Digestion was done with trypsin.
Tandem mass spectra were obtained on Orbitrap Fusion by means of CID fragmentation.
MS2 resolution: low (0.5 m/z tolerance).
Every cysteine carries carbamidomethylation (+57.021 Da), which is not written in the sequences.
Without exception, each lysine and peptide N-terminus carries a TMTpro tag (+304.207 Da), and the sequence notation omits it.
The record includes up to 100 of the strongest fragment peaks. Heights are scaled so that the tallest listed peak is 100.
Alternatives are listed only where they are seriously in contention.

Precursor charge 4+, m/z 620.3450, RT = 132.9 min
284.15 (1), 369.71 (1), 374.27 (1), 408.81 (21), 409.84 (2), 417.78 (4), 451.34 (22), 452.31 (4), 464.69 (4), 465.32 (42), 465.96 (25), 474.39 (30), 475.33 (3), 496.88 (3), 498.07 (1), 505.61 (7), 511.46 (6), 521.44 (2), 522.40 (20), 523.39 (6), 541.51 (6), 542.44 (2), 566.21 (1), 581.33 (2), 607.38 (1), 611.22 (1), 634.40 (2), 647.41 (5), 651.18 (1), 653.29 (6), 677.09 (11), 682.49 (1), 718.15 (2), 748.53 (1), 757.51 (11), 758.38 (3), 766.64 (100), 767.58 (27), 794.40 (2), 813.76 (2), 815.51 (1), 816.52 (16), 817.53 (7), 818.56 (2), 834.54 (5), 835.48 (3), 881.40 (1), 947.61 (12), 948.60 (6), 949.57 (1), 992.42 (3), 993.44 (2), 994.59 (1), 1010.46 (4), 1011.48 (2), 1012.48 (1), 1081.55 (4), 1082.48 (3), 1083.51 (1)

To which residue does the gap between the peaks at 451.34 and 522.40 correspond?
The two peaks differ by 71.06; this matches alanine (A), residue mass 71.04.

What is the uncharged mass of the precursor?
2477.351 Da, i.e. (m/z − 1.00728) × 4.

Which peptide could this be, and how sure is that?
TVELSIPADPANLDSEAK
Probability correct: 0.99

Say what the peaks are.
451.34 = y1, 452.31 = y1 M+1, 474.39 = b6 2+, 522.40 = y2, 523.39 = y2 M+1, 766.64 = y12 2+, 816.52 = b5-H2O, 817.53 = b5-H2O M+1, 834.54 = b5, 947.61 = b6

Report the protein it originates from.
Acetyl-CoA carboxylase 1 (ACACA, Q13085), residues 1992 to 2009.